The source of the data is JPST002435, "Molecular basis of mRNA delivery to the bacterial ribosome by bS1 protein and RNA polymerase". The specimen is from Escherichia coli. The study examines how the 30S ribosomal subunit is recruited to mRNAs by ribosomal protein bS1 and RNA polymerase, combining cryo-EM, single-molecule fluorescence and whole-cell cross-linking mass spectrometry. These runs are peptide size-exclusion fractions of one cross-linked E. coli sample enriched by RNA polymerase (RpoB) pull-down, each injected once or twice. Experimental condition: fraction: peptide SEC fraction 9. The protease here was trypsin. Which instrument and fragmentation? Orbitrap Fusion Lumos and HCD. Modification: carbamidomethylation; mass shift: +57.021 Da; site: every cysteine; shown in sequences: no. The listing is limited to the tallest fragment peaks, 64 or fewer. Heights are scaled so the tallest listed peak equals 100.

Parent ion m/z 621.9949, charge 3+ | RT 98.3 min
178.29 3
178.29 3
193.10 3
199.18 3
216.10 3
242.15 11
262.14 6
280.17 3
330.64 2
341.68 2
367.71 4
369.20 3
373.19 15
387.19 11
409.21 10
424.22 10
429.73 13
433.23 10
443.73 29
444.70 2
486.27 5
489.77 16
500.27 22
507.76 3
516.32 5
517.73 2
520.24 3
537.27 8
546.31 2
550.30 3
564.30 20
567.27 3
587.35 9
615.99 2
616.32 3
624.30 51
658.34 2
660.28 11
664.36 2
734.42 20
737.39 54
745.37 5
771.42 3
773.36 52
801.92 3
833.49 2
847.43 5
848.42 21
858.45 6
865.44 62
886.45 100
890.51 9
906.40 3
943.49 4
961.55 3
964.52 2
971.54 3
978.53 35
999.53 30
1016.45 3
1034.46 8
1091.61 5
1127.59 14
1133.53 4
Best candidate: DLRDCLLIQLSQFDK
Confidence: 0.99
Modified residues: only the fixed ones
Molecular formula: C81H134N22O26S
Precursor mass error: +3.7 ppm
Backbone bonds with an ion: 9 of 14
Source protein: RNA polymerase sigma-54 factor (rpoN, P24255)
Taxon: Escherichia coli
Neutral mass: 1862.963 Da
Ion assignments: 216.10 internal SQ; 242.15 internal IQ; 262.14 y2; 330.64 b5^2; 369.20 y6^2; 387.19 b6^2; 409.21 y3; 424.22 y7-H2O^2; 433.23 y7^2; 443.73 b7^2; 489.77 y8^2; 500.27 b8^2; 520.24 y4-NH3; 537.27 y4; 546.31 y9^2; 564.30 b9^2; 615.99 p-H2O^3; 616.32 p-NH3^3; 624.30 y5; 660.28 b5; 664.36 b11^2; 737.39 y6; 745.37 a6; 773.36 b6; 801.92 b13^2; 847.43 y7-H2O; 848.42 y7-NH3; 858.45 a7; 865.44 y7; 886.45 b7; 971.54 a8; 978.53 y8; 999.53 b8; 1091.61 y9; 1127.59 b9